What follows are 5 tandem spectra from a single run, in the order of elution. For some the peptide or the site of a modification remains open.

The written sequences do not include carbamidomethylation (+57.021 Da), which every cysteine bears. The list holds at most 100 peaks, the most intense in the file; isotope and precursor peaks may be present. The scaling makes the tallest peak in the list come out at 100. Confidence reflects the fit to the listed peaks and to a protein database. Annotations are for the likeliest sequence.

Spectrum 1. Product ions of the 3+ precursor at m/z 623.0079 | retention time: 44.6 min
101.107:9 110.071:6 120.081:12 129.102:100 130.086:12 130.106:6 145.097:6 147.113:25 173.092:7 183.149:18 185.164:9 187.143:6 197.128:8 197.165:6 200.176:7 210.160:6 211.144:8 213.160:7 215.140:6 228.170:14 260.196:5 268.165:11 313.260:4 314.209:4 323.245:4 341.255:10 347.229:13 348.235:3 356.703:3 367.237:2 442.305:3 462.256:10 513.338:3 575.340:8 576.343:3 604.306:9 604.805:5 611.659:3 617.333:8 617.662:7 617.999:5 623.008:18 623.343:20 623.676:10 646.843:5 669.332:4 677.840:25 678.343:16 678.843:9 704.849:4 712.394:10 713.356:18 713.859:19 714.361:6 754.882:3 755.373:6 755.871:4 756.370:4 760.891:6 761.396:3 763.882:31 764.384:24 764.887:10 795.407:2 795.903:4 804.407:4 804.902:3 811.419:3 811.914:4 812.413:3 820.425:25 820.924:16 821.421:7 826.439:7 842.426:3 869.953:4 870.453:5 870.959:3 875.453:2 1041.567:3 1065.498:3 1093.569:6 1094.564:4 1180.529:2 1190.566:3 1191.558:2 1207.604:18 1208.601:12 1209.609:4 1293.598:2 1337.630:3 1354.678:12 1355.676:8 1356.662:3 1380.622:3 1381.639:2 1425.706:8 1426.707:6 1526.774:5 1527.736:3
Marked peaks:
* 129.10 = y1-H2O
* 763.88 = y14++
* 147.11 = y1
* 677.84 = y12++
* 820.43 = y15++
* 764.38 = y14++ M+1
* 623.34 = prec+++ M+1
* 713.86 = y13++ M+1
* 1207.60 = y11
* 713.36 = y13++
* 623.01 = prec+++
* 678.34 = y12++ M+1
* 820.92 = y15++ M+1
* 228.17 = b2
* 347.23 = y3
* 130.09 = y1-NH3
* 120.08 = immonium F
* 1208.60 = y11 M+1
* 1354.68 = y12
* 341.26 = b3
* 712.39 = y6
* 623.68 = prec+++ M+2
* 462.26 = y4
* 764.89 = y14++ M+2
* 185.16 = VI-CO internal
* 604.31 = y11++
* 678.84 = y12++ M+2
* 101.11 = a1
* 1355.68 = y12 M+1
* 197.13 = IT-H2O internal
* 211.14 = b2-NH3
* 575.34 = y5
* 1425.71 = y13
* 617.33 = prec-NH3+++
* 173.09 = TA internal
* 213.16 = VI internal
* 200.18 = a2
* 617.66 = prec-NH3+++ M+1
* 826.44 = y7
* 821.42 = y15++ M+2
* 187.14 = IT-CO internal
* 215.14 = IT internal
* 145.10 = TA-CO internal
* 130.11 = y1-H2O M+1
* 755.37 = y14-NH3++
* 110.07 = immonium H
* 210.16 = b2-H2O
* 760.89 = b14++
* 714.36 = y13++ M+2
* 1093.57 = y10
* 1426.71 = y13 M+1
* 604.81 = y11++ M+1
* 646.84 = b12++
* 870.45 = y16++ M+1
* 1526.77 = y14
* 260.20 = y2
* 618.00 = prec-NH3+++ M+2
* 323.25 = b3-H2O
* 313.26 = a3
* 795.90 = b15-NH3++
* 1209.61 = y11 M+2
* 804.41 = b15++
* 755.87 = y14-NH3++ M+1
* 704.85 = y13-NH3++
* 314.21 = VIT internal
* 869.95 = y16++
* 669.33 = y12-NH3++
* 1094.56 = y10 M+1
* 811.91 = y15-NH3++
* 756.37 = y14-NH3++ M+2
* 761.40 = b14++ M+1
* 513.34 = b5
* 1337.63 = y12-NH3
* 356.70 = y6++
* 576.34 = y5 M+1
* 870.96 = y16++ M+2
* 812.41 = y15-NH3++ M+1
* 348.24 = y3 M+1
* 811.42 = y15-H2O++
* 1190.57 = y11-NH3
* 1041.57 = b10
* 754.88 = y14-H2O++
* 442.31 = b4
* 804.90 = b15++ M+1
* 795.41 = b15-H2O++
Likeliest peptide: KVITAFND(-h2o)GLNHLDSLK 85%; alternatively anything else 15%
Formula: C84H135N23O25 | Precursor error: +1.0 ppm

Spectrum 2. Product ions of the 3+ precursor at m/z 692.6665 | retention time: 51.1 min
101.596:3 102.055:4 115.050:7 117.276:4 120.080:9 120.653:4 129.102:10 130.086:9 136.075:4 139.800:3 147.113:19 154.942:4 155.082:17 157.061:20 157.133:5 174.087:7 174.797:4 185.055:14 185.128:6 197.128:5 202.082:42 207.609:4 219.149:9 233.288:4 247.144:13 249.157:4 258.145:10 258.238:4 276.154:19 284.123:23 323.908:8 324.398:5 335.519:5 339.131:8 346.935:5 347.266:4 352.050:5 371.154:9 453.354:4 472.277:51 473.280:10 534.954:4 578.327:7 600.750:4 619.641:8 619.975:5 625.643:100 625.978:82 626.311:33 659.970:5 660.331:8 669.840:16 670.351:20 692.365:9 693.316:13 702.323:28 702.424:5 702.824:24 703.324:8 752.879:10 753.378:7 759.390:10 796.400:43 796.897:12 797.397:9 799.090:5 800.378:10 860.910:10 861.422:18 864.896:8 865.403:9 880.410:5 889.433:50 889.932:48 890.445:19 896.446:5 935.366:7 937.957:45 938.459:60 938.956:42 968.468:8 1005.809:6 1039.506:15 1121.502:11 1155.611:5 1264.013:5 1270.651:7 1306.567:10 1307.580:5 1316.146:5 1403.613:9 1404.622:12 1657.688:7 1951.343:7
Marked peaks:
* 625.64 = y17+++
* 625.98 = y17+++ M+1
* 938.46 = y17++ M+1
* 472.28 = y4
* 889.43 = y16++
* 889.93 = y16++ M+1
* 937.96 = y17++
* 796.40 = y14++
* 202.08 = b2
* 938.96 = y17++ M+2
* 626.31 = y17+++ M+2
* 284.12 = PGE internal
* 147.11 = y1
* 276.15 = y2
* 185.06 = b2-NH3
* 796.90 = y14++ M+1
* 129.10 = y1-H2O
* 258.15 = y2-H2O
* 752.88 = y13++
* 473.28 = y4 M+1
* 860.91 = y15++
* 797.40 = y14++ M+2
* 130.09 = y1-NH3
* 120.08 = immonium F
* 371.15 = PGES internal
* 339.13 = b4-NH3
* 1270.65 = y11
* 174.09 = a2
* 578.33 = y10++
* 753.38 = y13++ M+1
* 102.06 = immonium E
Likeliest peptide: SNPGESSFDLADRLDPVEK 99%
Formula: C88H138N24O34 | Precursor error: -1.5 ppm | Source protein: Extracellular superoxide dismutase [Cu-Zn] (Sod3, O09164) | Taxon: Mus musculus

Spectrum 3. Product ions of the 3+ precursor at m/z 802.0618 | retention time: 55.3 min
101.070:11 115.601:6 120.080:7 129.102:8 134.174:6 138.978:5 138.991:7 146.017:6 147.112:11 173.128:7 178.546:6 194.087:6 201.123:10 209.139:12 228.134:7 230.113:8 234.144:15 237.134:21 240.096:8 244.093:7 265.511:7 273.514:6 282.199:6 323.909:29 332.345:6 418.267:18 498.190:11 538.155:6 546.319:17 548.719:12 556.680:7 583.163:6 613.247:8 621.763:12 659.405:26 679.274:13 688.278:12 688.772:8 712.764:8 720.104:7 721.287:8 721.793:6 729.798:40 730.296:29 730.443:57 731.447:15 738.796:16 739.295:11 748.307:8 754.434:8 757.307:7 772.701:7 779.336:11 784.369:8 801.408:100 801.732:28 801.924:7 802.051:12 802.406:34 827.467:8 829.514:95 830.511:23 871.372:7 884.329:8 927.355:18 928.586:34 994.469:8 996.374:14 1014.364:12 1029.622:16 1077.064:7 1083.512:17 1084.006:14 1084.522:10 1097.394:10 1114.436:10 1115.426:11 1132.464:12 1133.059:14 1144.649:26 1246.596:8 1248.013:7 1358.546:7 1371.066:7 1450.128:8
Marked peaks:
* 829.51 = y8
* 730.44 = y7
* 729.80 = b14-H2O++
* 928.59 = y9
* 730.30 = b14-H2O++ M+1
* 659.41 = y6
* 1144.65 = y11
* 830.51 = y8 M+1
* 418.27 = y4
* 927.36 = b9-NH3
* 546.32 = y5
* 1029.62 = y10
* 738.80 = b14++
* 234.14 = y2
* 731.45 = y7 M+1
* 679.27 = b13-H2O++
* 1132.46 = b11
* 688.28 = b13++
* 621.76 = b12-H2O++
* 101.07 = a1
* 739.30 = b14++ M+1
* 1115.43 = b11-NH3
* 779.34 = b15-H2O++
* 147.11 = y1
* 1114.44 = b11-H2O
* 201.12 = y4-NH3++
* 230.11 = TQ internal
* 129.10 = y1-H2O
* 240.10 = b2-NH3
* 120.08 = immonium F
* 244.09 = QN(deam) internal
Likeliest peptide: QQN(deam)SHGGFSSTQDTVVALQALSK 90%; alternatively QQ(deam)NSHGGFSSTQDTVVALQALSK 5%
Formula: C101H162N30O38 | Precursor error: -1.3 ppm | Source protein: Pregnancy zone protein (Pzp, Q61838) | Taxon: Mus musculus

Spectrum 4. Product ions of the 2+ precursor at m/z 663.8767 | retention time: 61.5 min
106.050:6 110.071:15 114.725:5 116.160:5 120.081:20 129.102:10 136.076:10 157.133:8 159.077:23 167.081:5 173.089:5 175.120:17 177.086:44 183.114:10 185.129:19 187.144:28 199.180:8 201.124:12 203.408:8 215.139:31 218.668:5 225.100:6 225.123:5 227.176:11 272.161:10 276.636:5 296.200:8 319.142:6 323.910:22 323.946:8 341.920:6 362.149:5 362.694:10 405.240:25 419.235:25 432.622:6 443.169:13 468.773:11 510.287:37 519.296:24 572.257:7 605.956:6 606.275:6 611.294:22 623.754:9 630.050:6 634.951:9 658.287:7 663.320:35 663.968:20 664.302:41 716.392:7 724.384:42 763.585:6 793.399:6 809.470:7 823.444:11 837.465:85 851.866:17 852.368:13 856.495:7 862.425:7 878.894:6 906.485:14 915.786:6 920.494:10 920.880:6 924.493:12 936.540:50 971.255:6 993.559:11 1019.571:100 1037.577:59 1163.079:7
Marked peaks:
* 1019.57 = b9-H2O
* 837.47 = b7
* 1037.58 = b9
* 936.54 = b8
* 177.09 = y2
* 724.38 = b6
* 510.29 = b9-H2O++
* 215.14 = TL internal
* 187.14 = TL-CO internal
* 419.24 = b7++
* 519.30 = b9++
* 159.08 = y2-H2O
* 611.29 = b5
* 185.13 = LA internal
* 110.07 = immonium H
* 201.12 = LS internal
* 227.18 = b2
* 468.77 = b8++
* 362.69 = b6++
* 183.11 = LS-H2O internal
* 272.16 = y3-H2O
* 296.20 = b3-H2O
* 199.18 = a2
* 157.13 = LA-CO internal
* 809.47 = a7
* 225.10 = SH internal
* 106.05 = y1
Likeliest peptide: LLSHCLLVTLAS 99%
Formula: C59H103N15O17S | Precursor error: +0.9 ppm

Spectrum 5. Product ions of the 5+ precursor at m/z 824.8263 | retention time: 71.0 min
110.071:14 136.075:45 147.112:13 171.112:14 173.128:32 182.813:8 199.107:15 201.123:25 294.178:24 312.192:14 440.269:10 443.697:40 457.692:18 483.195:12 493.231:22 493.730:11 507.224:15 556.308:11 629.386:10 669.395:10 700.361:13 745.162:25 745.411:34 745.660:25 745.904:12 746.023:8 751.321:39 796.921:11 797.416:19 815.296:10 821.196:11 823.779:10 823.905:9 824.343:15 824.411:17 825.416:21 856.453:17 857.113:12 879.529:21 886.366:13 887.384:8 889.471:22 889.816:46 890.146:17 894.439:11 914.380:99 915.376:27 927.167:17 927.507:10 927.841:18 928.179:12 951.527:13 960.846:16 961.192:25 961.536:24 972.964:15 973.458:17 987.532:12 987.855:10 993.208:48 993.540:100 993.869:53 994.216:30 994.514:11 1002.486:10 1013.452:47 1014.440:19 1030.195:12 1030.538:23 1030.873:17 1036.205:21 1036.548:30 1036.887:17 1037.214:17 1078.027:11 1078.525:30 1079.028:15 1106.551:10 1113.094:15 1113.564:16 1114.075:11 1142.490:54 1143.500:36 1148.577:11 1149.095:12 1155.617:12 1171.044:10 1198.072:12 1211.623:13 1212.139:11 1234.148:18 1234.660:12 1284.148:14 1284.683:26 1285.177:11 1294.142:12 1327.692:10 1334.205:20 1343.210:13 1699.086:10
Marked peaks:
* 993.54 = y27+++
* 914.38 = b8
* 1142.49 = b10
* 993.87 = y27+++ M+1
* 1013.45 = b9
* 889.82 = y24+++
* 136.08 = immonium Y
* 751.32 = b7
* 1143.50 = b10 M+1
* 173.13 = VT-CO internal
* 915.38 = b8 M+1
* 1284.68 = y23++
* 201.12 = VT internal
* 294.18 = y2
* 879.53 = y7
* 1334.21 = y24++
* 797.42 = y13++
* 1234.15 = y22++
* 457.69 = b8++
* 890.15 = y24+++ M+1
* 1113.56 = y19++
* 507.22 = b9++
* 199.11 = PT internal
* 312.19 = PTI internal
* 110.07 = immonium H
* 171.11 = GL internal
* 147.11 = y1
* 1234.66 = y22++ M+1
* 987.53 = y17++
* 483.20 = b4
* 1149.10 = y20++
* 556.31 = y4
* 1285.18 = y23++ M+1
* 1114.08 = y19++ M+1
* 440.27 = y7++
* 669.40 = y5
Likeliest peptide: VMDHPGNYVEPTIVTGLAHDAPIVHQ(deam)ETFAPILYVFK 65%; alternatively anything else 35%

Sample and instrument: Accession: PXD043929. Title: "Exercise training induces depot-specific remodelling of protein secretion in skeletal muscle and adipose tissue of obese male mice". The sample was sourced from Mus musculus. Sample details: material: visceral (epididymal) adipose tissue explant secretome; treatment: exercise training; health: obese; medium: EX-CELL 325 PF CHO serum-free medium. enzyme=trypsin.